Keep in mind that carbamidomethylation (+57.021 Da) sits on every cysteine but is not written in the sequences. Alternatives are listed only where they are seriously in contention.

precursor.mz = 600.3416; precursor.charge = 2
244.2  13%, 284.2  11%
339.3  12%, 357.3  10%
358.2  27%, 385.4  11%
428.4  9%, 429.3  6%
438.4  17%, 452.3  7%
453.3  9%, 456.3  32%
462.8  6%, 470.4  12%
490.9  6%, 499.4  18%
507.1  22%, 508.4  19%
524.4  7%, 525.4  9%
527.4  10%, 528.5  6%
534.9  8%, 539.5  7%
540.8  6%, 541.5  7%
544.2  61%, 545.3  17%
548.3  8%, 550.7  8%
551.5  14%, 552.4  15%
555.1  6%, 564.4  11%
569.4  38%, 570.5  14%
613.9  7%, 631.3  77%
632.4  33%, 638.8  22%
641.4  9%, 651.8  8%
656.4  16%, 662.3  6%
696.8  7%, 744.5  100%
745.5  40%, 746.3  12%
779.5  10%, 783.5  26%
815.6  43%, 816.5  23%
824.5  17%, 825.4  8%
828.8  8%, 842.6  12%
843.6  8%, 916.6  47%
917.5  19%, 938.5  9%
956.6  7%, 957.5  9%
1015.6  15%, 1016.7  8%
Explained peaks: 244.2: y2 | 358.2: y3 | 544.2: y4 | 631.3: y5 | 744.5: y6 | 815.6: y7 | 916.6: y8 | 1015.6: y9 | 284.2: b3 | 456.3: b5 | 569.4: b6 | 656.4: b7 | 842.6: b8 | 956.6: b9 | 438.4: b5-H2O | 824.5: b8-H2O | 938.5: b9-H2O | 357.3: a4 | 541.5: a6 | 545.3: y4 13C | 570.5: b6 13C | 632.4: y5 13C | 745.5: y6 13C | 816.5: y7 13C | 825.4: b8-H2O 13C | 843.6: b8 13C | 917.5: y8 13C | 1016.7: y9 13C
Assignment: LAVTAISWNPK (0.99)
Mods: none; Chemical formula: C56H90N14O15; Matched intensity: 66%; Bonds covered: 8 of 10; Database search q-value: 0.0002; From protein: Dynein axonemal intermediate chain 1 (DNAI1, A0A8V0Y1Q2); Position in protein: 346-356; Neutral mass: 1198.669 Da; Stretches of unproven order: L1-A2, P10-K11

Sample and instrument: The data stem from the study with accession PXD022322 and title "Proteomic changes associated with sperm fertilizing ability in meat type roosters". This sample is of Gallus gallus origin. Experimental condition: material: spermatozoa. Digested with trypsin. Mass spectrometer used: LTQ Orbitrap Velos. MS2 resolution: low (0.5 m/z tolerance).